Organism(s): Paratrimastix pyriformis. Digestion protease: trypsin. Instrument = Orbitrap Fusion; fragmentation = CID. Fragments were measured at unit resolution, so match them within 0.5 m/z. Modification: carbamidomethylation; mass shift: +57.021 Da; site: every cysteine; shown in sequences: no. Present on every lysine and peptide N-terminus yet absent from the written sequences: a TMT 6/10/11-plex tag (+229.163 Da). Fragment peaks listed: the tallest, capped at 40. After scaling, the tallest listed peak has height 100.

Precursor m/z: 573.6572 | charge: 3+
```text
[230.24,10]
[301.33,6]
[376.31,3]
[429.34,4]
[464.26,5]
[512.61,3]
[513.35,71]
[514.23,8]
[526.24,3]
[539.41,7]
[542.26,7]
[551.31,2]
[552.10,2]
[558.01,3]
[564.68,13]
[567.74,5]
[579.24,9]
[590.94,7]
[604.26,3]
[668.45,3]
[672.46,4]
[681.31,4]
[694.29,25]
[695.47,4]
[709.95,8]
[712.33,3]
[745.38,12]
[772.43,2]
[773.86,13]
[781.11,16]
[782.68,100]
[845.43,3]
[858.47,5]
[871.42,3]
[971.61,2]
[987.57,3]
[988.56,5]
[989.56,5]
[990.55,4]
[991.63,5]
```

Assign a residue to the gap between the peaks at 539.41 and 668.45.
A difference of 129.04 is observed; it matches glutamate (E), residue mass 129.04.

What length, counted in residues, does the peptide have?
Number of residues: 8.

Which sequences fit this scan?
AYDDKEYK
Assignment confidence: secure

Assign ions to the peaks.
- y1, 376.31
- y2, 539.41
- y3, 668.45
- y4^2+, 513.35
- y7^2+, 709.95
- b1, 301.33
- b2, 464.26
- b3, 579.24
- b4, 694.29
- b5^2+, 526.24
- b6^2+, 590.94
- b7^2+, 672.46
- a3, 551.31
- b4 isotope, 695.47

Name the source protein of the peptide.
N-terminal acetyltransferase A complex auxiliary subunit NAA15 (PAPYR_9584, A0ABQ8UAQ7), residues 23 to 30.

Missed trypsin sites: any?
1 in total, after K5.

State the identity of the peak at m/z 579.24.
You are looking at b3 at m/z 579.24, which corresponds to the first 3 residues (AYD), charge 1+.